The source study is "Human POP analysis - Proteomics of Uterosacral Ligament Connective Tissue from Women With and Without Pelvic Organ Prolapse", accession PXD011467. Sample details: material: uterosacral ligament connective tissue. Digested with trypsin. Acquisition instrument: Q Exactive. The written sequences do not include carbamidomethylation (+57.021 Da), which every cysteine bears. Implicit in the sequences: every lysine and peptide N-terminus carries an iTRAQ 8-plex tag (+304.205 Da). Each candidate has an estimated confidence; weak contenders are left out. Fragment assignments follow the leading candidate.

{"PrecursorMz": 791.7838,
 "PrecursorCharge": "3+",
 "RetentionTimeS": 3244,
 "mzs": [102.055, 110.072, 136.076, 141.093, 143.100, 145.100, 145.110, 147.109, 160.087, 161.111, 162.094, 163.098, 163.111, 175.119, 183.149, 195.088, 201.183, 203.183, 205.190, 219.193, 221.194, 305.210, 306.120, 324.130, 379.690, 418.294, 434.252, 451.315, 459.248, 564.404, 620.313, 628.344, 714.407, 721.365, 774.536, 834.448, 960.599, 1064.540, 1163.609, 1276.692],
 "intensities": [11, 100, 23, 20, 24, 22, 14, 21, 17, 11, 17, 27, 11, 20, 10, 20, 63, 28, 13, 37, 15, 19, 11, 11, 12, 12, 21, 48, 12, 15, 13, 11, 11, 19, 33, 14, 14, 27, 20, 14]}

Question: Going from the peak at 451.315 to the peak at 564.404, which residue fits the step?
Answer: gap=113.089; residue=leucine or isoleucine (L/I); residue mass=113.084

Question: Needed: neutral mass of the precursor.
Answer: 2372.330 Da, which is the difference m/z − 1.00728 multiplied by 3.

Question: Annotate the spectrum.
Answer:
110.072  immonium H
451.315  y1
774.536  y4
1064.540  b7
434.252  b1
1163.609  b8
721.365  b4
305.210  whole tag
564.404  y2
960.599  y6
834.448  b5
1276.692  b9
620.313  b3
306.120  int. HGE-H2O
324.130  int. HGE
102.055  immonium E

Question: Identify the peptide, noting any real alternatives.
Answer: {"EGETITEVIHGEPIIK": "99%"}

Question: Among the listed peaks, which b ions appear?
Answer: b1, b3, b4, b5, b7, b8 and b9.

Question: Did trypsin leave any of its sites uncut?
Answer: None.

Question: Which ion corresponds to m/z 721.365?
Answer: m/z 721.365 is labelled b4, which refers to the first 4 residues (EGET), charge 1+.